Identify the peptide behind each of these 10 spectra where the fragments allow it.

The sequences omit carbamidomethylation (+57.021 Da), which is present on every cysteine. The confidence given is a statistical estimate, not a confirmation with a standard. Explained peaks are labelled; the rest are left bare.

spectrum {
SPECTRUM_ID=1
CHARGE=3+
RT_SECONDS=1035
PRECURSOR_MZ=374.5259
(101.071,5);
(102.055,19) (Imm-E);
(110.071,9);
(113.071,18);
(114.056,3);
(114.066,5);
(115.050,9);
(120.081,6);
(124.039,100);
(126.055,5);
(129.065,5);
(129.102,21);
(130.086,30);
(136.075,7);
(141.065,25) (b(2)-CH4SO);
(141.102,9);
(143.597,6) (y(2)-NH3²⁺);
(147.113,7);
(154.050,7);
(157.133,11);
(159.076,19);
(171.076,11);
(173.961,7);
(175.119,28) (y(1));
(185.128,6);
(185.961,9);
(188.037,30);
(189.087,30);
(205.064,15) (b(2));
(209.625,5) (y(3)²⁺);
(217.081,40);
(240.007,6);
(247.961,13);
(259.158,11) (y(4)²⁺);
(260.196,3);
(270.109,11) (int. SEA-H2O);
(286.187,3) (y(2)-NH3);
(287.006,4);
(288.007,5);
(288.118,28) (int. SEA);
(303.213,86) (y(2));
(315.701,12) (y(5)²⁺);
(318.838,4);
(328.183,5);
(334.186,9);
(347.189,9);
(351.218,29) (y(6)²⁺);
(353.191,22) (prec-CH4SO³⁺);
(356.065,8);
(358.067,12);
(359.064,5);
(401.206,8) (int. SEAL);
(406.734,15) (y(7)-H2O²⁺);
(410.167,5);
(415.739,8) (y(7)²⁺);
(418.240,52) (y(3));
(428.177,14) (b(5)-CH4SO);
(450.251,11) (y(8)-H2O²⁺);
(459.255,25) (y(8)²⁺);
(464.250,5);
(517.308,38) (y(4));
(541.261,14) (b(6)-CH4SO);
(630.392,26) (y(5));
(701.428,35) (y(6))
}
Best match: GM[Oxidation]SEALVDKR [high]
Chemical formula: C45H80N14O17S
Protein match: RAB11-binding protein RELCH (RELCH, Q9P260)
Protein's organism: Homo sapiens
Order not shown by the fragments: G1-M2

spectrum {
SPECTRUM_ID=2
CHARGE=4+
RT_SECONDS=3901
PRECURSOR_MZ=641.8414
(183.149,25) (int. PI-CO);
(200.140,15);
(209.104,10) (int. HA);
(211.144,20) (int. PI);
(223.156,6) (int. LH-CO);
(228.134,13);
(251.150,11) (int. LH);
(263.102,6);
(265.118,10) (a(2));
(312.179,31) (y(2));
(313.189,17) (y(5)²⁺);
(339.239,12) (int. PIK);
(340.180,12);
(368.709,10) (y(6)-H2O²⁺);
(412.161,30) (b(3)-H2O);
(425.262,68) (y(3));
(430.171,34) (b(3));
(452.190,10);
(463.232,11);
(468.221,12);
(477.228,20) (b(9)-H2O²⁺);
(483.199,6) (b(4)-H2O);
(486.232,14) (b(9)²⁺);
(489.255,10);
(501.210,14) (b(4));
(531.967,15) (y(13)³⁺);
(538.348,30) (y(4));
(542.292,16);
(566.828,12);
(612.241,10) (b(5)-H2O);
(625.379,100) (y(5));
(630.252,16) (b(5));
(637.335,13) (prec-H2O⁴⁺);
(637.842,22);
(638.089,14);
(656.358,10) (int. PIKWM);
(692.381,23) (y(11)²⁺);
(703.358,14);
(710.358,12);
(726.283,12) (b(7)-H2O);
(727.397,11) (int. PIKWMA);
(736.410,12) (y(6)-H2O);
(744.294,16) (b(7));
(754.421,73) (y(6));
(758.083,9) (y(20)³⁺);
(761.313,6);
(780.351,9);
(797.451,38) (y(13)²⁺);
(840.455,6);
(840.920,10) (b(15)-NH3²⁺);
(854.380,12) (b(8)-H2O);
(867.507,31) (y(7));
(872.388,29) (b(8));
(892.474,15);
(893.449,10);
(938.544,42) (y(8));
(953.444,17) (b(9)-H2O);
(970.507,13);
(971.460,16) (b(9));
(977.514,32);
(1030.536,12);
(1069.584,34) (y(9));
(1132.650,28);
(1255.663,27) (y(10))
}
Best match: EYHAEGGKVPIKWMALESILHR [high]
Chemical formula: C117H182N32O31S
Protein match: Epidermal growth factor receptor (EGFR, P00533)
Protein's organism: Homo sapiens
Order not shown by the fragments: E1-Y2, P10-I11, H21-R22

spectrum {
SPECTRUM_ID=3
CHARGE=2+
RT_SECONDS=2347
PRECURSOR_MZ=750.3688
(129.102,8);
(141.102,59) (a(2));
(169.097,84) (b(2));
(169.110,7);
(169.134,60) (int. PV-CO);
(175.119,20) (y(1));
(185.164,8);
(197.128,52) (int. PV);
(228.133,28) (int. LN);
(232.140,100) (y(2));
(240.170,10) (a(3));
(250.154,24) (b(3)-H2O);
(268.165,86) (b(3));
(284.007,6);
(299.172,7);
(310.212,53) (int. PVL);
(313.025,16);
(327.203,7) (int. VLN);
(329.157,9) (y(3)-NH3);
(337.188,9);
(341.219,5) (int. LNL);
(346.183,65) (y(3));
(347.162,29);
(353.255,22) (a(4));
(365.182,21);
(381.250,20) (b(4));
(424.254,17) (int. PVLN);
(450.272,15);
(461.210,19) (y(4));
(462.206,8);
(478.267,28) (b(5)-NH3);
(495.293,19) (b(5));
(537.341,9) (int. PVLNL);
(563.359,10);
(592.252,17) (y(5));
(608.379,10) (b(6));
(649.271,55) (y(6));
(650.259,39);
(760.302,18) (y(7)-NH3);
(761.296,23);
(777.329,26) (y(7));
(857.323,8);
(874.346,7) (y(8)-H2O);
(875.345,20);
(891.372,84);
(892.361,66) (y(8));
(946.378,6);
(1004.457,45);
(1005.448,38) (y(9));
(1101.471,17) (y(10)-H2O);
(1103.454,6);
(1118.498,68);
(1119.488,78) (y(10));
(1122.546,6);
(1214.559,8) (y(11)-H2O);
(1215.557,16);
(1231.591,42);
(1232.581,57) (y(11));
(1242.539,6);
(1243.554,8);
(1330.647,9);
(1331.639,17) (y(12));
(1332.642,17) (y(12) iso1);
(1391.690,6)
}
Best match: APVLNLN[Deamidated]QGMDNGR [medium]; alternatively APVLNLNQGMDNGR picked at isotope +1 [very low]; alternatively APVLN[Deamidated]LNQGMDNGR [very low]
Protein match: Starch-binding domain-containing protein 1 (STBD1, O95210)
Protein's organism: Homo sapiens

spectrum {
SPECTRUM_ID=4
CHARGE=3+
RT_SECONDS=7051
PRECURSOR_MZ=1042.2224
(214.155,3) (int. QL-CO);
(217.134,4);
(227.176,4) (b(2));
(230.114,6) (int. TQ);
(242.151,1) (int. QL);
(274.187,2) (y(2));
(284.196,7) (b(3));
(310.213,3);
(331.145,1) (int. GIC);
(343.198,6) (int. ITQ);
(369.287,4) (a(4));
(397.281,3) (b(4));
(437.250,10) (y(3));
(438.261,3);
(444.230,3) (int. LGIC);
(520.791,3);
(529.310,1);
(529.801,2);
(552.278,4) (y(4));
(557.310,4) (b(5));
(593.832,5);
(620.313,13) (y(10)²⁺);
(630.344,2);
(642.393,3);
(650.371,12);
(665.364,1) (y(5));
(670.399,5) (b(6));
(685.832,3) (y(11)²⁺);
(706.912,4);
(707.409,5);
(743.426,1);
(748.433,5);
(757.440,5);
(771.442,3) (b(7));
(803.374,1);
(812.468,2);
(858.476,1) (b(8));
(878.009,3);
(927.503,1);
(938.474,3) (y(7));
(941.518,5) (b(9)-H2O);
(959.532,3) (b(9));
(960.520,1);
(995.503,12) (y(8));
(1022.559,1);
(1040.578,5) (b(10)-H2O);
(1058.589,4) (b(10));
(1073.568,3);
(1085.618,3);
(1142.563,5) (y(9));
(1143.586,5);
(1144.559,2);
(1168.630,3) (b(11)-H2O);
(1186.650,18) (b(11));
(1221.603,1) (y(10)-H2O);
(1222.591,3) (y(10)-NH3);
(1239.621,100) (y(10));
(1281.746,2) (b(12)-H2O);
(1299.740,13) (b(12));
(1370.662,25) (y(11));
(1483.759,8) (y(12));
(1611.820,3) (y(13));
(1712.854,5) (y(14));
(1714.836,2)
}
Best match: LLGICLTSTVQLITQLMPFGCLLDYVR [high]
Chemical formula: C141H234N34O39S3
Protein match: Epidermal growth factor receptor (EGFR, P00533)
Protein's organism: Homo sapiens
Order not shown by the fragments: C21-L22, V26-R27

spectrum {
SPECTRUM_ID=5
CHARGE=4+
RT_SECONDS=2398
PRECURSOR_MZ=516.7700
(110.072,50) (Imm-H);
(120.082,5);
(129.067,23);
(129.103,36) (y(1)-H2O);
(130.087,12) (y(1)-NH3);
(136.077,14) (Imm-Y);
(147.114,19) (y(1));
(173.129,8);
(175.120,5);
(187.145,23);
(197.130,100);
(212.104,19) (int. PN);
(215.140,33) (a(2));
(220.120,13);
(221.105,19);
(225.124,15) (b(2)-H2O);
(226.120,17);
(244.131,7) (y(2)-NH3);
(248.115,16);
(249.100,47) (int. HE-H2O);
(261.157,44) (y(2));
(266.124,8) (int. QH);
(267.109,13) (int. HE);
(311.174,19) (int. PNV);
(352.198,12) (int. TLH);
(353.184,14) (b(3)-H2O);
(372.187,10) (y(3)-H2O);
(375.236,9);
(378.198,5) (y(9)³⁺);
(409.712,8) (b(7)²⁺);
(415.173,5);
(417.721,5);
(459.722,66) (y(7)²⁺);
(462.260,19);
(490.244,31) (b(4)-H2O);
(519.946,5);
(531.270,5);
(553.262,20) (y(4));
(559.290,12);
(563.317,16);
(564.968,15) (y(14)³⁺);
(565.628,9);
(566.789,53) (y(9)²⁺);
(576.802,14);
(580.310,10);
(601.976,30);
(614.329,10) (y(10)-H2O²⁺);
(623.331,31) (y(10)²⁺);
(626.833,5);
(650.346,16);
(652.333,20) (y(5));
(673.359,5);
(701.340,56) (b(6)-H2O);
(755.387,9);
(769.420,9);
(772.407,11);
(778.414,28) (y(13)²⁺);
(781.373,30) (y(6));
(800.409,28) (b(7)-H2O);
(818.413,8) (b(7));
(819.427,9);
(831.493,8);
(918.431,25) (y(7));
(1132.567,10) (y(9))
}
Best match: EIQHPNVITLHEVYENK picked at isotope +1 [fairly high]
Chemical formula: C92H143N25O29
Protein match: Death-associated protein kinase 1 (DAPK1, P53355)
Protein's organism: Homo sapiens
Order not shown by the fragments: E1-Q3, P5-V7, T9-L10, Y14-E15

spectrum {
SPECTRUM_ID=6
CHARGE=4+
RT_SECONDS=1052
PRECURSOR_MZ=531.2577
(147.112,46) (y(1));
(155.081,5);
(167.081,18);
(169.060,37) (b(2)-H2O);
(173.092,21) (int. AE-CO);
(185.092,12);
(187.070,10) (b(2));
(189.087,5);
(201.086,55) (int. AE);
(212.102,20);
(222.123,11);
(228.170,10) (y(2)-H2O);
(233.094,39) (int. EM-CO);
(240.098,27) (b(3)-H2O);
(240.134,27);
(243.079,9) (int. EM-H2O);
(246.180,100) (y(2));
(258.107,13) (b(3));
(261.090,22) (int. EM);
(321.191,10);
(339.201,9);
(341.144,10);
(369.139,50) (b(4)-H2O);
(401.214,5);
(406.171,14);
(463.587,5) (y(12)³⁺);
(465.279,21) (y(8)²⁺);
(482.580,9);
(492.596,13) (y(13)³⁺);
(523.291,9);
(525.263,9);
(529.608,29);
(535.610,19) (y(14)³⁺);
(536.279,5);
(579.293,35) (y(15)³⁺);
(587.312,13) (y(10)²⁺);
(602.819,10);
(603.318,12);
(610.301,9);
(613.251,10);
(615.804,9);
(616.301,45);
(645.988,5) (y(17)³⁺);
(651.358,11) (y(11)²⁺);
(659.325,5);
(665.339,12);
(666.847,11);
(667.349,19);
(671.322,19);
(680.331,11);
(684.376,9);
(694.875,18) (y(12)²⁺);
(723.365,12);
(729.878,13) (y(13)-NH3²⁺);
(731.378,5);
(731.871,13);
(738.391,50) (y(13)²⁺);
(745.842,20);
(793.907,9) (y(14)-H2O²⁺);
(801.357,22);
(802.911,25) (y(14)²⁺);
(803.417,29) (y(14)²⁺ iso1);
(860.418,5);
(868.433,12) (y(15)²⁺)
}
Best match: EGAEMESSKEDKARQAEVK [high]
Chemical formula: C85H144N26O35S
Protein match: Nucleotide exchange factor SIL1 (SIL1, Q9H173)
Protein's organism: Homo sapiens
Order not shown by the fragments: E1-G2, E10-D11, K12-E17

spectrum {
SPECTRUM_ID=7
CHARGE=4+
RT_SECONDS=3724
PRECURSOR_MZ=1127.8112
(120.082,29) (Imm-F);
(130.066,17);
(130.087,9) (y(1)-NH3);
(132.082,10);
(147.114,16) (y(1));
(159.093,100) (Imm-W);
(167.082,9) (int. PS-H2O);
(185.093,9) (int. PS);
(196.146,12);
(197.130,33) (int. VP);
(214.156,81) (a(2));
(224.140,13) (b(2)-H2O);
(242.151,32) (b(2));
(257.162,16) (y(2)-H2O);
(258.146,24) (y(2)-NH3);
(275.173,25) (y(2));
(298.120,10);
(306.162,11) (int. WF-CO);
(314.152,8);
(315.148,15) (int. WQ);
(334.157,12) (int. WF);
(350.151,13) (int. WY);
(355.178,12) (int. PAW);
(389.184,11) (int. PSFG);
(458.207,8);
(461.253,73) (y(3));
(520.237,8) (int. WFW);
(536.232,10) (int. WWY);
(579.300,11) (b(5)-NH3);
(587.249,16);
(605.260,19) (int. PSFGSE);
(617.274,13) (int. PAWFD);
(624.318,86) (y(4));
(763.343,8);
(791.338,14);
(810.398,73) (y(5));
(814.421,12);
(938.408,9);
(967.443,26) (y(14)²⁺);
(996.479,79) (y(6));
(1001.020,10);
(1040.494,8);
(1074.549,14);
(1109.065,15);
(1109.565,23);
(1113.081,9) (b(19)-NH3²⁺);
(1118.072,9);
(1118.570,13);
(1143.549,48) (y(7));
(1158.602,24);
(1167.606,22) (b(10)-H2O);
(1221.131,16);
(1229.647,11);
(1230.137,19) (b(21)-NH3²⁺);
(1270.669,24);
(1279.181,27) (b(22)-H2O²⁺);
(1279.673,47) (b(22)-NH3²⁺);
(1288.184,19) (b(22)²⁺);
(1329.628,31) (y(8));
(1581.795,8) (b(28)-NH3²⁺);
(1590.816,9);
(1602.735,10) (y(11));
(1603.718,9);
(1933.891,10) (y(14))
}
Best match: QLPAWFDQAKFGIFIHWGVFSVPSFGSEWFWWYWQK [fairly high]
Chemical formula: C230H291N49O48
Protein match: Plasma alpha-L-fucosidase (FUCA2, Q9BTY2)
Protein's organism: Homo sapiens
Order not shown by the fragments: Q1-L2, P3-V22, P23-F25, G26-E28

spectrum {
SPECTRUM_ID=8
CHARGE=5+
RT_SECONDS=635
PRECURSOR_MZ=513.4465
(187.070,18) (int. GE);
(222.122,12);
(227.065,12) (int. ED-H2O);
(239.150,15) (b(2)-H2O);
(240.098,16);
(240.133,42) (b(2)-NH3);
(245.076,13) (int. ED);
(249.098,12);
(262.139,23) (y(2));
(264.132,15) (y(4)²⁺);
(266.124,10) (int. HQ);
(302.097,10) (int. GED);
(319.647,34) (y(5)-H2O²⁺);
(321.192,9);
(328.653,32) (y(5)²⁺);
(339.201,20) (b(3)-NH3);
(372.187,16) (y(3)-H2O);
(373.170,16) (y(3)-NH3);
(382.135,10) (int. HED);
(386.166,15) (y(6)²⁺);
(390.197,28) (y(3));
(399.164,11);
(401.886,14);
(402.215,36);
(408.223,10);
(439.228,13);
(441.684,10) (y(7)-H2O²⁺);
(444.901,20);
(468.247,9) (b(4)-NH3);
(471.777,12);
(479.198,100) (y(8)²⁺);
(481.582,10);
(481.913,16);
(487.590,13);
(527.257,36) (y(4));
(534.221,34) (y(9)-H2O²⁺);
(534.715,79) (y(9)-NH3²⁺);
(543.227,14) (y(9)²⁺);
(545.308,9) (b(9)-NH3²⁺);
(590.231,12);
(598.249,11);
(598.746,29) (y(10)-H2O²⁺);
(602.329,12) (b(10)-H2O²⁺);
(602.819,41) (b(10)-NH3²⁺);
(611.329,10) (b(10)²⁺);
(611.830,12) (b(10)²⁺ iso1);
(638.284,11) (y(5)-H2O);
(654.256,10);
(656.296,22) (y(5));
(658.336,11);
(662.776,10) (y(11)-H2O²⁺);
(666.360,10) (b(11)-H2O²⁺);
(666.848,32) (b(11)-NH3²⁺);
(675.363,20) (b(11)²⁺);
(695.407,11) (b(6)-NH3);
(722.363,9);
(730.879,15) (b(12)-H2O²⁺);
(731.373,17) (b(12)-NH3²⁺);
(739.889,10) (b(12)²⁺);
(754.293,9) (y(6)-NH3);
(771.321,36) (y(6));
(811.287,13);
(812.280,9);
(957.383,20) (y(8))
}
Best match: QKVEKVKHEDQQ[Deamidated]QGEDEHQDK [low]; alternatively Q[Deamidated]KVEKVKHEDQQQGEDEHQDK [very low]; alternatively QKVEKVKHEDQQQGEDEHQDK picked at isotope +1 [very low]; alternatively QKVEKVKHEDQ[Deamidated]QQGEDEHQDK [very low]
Protein match: Beta-casein (CSN2, P05814)
Protein's organism: Homo sapiens

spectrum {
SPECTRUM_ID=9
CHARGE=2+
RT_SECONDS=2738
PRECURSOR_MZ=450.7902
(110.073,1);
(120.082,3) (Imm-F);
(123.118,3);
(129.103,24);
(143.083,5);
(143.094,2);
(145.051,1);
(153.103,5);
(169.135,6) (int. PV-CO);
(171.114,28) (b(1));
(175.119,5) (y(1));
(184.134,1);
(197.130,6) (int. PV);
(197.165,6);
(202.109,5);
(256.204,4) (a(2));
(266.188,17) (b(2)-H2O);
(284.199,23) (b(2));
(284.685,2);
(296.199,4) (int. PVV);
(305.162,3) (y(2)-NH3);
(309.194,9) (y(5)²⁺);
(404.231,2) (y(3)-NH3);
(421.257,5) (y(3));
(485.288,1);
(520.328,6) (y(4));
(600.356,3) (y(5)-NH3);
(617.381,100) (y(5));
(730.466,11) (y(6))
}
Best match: [Acetyl]-KIPVVFR [high]
Chemical formula: C44H73N11O9
Protein match: S-formylglutathione hydrolase (ESD, P10768)
Protein's organism: Homo sapiens
Order not shown by the fragments: V5-F6

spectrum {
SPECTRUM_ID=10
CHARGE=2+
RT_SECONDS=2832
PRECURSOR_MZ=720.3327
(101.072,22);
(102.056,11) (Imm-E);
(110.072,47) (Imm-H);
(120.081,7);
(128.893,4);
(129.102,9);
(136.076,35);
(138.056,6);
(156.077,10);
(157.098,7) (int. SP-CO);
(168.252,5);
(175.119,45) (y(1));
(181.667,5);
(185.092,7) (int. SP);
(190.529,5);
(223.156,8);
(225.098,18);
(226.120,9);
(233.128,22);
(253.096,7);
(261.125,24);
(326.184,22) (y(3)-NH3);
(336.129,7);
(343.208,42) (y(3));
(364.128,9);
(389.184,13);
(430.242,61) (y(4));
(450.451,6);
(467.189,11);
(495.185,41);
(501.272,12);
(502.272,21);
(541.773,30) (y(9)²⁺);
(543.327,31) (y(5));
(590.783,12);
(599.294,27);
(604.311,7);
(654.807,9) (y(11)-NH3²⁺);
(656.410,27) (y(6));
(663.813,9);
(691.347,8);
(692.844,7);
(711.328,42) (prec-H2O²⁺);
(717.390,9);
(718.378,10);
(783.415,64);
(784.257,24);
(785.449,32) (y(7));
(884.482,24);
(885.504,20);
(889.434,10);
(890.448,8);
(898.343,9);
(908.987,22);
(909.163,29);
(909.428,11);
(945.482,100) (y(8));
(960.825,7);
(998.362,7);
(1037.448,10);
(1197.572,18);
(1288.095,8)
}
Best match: [Carbamyl]-AENHCELLSPAR [fairly high]
Chemical formula: C58H94N20O21S
Protein match: BTB/POZ domain-containing protein KCTD5 (KCTD5, Q9NXV2)
Protein's organism: Homo sapiens
Order not shown by the fragments: A1-N3, P10-A11

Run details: The sample under study is from Homo sapiens. The digesting enzyme was trypsin. Spectra were acquired by HCD fragmentation.